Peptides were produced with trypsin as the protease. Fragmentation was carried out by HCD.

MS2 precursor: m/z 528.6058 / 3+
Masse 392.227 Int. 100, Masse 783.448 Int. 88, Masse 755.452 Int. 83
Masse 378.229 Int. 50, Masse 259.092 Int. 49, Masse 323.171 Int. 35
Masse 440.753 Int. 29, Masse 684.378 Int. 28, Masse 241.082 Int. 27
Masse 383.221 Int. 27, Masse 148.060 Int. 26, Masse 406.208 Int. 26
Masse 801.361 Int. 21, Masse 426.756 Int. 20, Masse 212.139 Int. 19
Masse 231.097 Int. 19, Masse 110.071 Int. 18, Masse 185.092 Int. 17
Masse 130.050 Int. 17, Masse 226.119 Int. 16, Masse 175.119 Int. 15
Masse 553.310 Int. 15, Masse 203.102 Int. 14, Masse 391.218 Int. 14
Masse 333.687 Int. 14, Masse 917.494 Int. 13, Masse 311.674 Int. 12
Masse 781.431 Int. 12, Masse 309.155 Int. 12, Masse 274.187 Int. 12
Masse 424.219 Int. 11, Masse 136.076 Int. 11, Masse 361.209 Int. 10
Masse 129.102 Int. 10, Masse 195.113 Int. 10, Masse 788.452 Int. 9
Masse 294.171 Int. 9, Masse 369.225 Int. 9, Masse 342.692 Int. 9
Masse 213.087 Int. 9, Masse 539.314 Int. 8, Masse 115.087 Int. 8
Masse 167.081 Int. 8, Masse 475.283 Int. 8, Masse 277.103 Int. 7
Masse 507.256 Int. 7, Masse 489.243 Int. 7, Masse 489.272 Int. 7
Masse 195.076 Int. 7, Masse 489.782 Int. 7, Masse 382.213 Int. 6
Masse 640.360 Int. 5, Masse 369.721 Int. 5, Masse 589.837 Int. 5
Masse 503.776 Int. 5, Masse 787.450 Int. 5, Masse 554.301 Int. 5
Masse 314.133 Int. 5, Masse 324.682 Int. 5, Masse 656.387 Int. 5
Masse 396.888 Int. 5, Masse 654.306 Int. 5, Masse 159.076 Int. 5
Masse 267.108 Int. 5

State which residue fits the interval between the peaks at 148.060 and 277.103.
The spacing of 129.043 matches glutamate (E), whose residue mass is 129.043.

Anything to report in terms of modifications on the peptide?
No.

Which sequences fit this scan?
1. RKPSGTGVPPQTTEE 99%

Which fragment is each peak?
130.050 (y1-H2O), 148.060 (y1), 159.076 (internal-GT), 167.081 (internal-PS-H2O), 185.092 (internal-PS), 195.113 (internal-PP), 203.102 (internal-TT), 213.087 (internal-TE-H2O), 226.119 (internal-PQ), 231.097 (internal-TE), 259.092 (y2-H2O), 277.103 (y2), 323.171 (internal-PPQ), 333.687 (b7-H2O 2+), 342.692 (b7 2+), 383.221 (b8-H2O 2+), 392.227 (b8 2+), 424.219 (internal-PPQT), 440.753 (b9 2+), 553.310 (b11 2+), 654.306 (internal-PPQTTE), 656.387 (a7), 684.378 (b7), 755.452 (a8), 783.448 (b8), 801.361 (y7)

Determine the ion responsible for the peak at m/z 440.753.
mz=440.753; ion=b9 2+; description=the first 9 residues (RKPSGTGVP), charge 2+

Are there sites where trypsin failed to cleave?
Missed sites: 1, after R1.

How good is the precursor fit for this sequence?
Calculated m/z: 528.6056; error: +0.3 ppm.

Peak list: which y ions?
y1, y2 and y7.